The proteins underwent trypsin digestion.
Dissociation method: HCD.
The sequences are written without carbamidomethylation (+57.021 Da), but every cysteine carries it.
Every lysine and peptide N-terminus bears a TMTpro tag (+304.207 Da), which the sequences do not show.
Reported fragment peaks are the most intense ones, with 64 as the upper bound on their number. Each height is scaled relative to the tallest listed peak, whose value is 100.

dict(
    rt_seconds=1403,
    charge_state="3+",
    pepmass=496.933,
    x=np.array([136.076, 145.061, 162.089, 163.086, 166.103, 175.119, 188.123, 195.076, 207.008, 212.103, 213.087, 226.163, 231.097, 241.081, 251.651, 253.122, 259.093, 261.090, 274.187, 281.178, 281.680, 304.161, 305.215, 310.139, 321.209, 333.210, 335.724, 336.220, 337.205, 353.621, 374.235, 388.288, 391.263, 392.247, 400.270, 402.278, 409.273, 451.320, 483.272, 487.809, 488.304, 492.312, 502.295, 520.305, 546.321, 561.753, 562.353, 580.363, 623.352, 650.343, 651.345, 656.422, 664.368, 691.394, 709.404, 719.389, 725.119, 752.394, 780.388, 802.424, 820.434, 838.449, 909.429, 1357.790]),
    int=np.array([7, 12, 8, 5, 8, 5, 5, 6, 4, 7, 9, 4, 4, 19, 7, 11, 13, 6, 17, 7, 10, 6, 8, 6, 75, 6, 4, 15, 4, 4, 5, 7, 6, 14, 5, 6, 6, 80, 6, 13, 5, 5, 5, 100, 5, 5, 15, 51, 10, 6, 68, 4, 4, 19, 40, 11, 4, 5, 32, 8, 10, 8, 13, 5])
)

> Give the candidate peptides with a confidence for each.
SQMEEEK
Confidence: 0.99

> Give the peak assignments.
{"226.163": "y1++", "231.097": "int(EE-CO)", "241.081": "int(EE-H2O)", "259.093": "int(EE)", "261.090": "int(ME)", "281.680": "y2-H2O++", "305.215": "whole tag", "392.247": "b1+", "451.320": "y1+", "492.312": "a2+", "502.295": "b2-H2O+", "520.305": "b2+", "562.353": "y2-H2O+", "580.363": "y2+", "623.352": "a3+", "651.345": "b3+", "691.394": "y3-H2O+", "709.404": "y3+", "752.394": "a4+", "780.388": "b4+", "820.434": "y4-H2O+", "838.449": "y4+", "909.429": "b5+"}

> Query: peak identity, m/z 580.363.
Identity of m/z 580.363: y2+ - the last 2 residues (EK), charge 1+.

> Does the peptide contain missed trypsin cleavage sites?
None.